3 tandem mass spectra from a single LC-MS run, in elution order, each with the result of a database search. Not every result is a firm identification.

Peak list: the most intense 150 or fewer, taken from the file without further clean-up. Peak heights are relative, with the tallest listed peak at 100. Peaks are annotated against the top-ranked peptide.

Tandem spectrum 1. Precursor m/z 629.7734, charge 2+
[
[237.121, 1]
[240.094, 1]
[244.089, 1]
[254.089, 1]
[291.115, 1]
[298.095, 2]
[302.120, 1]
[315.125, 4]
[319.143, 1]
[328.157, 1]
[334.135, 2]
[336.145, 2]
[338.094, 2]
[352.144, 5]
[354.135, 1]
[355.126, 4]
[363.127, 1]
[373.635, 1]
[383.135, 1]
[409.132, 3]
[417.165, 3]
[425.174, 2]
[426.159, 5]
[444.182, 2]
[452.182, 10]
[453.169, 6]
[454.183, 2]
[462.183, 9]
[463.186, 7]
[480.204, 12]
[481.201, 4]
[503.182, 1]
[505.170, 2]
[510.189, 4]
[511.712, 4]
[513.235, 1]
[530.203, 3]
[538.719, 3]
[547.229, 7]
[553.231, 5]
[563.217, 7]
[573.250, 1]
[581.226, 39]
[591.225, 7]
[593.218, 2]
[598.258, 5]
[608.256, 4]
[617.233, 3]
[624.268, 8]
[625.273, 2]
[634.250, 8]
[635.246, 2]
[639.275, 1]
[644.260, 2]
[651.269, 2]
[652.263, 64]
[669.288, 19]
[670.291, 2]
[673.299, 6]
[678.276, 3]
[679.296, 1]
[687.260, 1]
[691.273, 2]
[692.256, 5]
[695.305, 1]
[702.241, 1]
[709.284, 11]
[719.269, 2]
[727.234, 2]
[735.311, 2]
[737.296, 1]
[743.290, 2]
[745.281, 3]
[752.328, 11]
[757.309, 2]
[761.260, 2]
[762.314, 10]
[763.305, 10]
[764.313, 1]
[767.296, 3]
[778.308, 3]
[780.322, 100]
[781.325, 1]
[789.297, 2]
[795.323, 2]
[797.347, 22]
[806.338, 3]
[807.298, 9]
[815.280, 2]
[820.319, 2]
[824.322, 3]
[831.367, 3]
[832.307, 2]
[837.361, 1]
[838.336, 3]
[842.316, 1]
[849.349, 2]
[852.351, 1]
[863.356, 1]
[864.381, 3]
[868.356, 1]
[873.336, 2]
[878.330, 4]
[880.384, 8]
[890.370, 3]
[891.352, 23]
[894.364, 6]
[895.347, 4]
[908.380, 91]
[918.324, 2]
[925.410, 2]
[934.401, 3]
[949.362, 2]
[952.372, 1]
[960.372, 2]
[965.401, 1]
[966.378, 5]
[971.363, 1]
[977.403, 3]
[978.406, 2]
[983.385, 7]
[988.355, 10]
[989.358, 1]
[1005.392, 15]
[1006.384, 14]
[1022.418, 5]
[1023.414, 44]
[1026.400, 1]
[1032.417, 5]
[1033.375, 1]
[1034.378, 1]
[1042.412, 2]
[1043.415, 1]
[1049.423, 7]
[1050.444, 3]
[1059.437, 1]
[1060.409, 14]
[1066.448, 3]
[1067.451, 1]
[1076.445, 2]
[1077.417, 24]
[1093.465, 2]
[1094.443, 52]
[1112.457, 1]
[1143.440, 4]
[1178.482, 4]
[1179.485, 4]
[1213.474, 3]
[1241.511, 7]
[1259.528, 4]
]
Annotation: none made
Sequence: unassigned
A peptide near this m/z would explain some peaks: AQHDEAQQNAF, 2+, precursor 629.77. Ions: y2 237.121 | b4 452.182 | b5 581.226 | b6 652.263 | b7 780.322 | b8 908.380 | b9 1022.418 | y9 1059.437 | b10 1093.465

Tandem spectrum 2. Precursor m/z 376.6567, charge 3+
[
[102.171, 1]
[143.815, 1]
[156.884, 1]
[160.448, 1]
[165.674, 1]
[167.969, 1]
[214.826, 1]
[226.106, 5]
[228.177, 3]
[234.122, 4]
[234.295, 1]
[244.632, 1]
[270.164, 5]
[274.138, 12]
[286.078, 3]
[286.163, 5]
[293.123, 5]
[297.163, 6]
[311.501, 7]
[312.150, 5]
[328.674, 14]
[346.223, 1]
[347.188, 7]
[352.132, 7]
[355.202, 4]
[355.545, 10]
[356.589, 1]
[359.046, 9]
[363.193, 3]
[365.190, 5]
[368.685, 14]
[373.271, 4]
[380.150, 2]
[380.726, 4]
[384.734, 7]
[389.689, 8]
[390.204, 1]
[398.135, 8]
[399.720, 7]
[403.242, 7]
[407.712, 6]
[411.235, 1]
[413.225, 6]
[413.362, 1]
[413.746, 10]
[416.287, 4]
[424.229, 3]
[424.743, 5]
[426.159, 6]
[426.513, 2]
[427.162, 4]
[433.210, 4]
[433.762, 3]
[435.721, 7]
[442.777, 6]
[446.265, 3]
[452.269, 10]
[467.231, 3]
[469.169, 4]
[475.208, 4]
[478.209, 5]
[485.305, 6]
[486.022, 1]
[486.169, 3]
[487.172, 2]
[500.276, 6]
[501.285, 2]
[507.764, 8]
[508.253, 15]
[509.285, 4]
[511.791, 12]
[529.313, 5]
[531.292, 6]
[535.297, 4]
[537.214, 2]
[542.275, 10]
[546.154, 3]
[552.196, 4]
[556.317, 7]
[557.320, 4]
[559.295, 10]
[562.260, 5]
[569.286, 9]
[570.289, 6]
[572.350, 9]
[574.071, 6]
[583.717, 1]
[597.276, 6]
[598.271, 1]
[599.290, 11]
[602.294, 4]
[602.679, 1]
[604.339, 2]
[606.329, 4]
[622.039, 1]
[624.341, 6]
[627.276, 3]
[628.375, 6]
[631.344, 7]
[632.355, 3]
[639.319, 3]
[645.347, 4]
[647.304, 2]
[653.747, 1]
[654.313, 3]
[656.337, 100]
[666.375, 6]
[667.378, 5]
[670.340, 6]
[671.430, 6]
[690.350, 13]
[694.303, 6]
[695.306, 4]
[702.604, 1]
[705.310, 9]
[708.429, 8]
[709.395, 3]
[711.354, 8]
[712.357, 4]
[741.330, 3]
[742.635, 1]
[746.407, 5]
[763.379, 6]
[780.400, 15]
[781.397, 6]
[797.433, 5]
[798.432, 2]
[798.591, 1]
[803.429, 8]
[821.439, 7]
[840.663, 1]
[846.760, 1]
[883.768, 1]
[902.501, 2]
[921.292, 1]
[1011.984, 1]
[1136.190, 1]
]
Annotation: none made
Sequence: no peptide assigned

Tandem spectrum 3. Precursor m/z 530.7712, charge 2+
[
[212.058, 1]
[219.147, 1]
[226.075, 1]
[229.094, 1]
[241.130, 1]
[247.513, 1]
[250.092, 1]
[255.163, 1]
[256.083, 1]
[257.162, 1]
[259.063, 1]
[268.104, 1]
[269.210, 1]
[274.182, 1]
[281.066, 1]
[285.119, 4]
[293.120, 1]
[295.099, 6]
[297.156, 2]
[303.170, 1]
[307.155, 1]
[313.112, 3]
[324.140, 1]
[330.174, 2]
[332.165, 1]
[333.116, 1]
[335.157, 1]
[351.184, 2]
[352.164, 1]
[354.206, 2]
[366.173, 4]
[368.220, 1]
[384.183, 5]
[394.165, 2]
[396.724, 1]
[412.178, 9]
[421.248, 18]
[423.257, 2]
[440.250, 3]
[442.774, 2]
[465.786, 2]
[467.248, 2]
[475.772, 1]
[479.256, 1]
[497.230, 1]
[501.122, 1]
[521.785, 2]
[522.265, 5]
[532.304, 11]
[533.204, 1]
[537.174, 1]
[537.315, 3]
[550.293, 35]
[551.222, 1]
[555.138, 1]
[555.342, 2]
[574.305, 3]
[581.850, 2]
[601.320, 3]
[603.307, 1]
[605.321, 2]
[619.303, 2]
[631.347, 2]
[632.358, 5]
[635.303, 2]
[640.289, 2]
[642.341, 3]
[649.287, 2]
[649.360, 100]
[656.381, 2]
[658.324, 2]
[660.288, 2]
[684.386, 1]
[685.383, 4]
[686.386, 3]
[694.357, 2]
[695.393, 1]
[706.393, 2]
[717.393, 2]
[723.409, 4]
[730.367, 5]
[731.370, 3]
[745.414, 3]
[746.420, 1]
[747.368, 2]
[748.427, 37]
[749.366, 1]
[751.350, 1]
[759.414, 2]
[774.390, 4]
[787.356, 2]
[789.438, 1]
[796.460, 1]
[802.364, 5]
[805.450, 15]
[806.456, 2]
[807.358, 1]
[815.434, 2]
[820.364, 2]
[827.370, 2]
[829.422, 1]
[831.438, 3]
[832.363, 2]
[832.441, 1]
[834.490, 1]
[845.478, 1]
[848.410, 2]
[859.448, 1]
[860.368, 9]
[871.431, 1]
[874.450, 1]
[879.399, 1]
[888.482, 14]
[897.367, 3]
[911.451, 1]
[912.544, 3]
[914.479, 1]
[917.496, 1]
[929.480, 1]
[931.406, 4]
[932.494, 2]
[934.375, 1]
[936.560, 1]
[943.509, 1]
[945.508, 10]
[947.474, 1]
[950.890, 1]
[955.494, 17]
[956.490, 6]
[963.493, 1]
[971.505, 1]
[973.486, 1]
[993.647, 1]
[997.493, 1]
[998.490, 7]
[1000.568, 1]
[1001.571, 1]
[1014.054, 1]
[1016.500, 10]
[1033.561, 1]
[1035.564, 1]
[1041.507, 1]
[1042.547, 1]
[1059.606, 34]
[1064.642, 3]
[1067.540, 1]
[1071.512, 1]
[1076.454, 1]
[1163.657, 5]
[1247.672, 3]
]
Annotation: none made
Sequence: no peptide assigned

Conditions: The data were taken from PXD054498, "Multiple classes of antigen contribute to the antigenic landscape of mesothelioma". Biological source: Homo sapiens. Conditions of this sample: material: pleural effusion cells; clinical group: epithelioid malignant pleural mesothelioma; extract: HLA class I peptides (W6/32 immunoprecipitation). Protease digestion: not performed. Source instrument: Bruker Daltonics timsTOF series.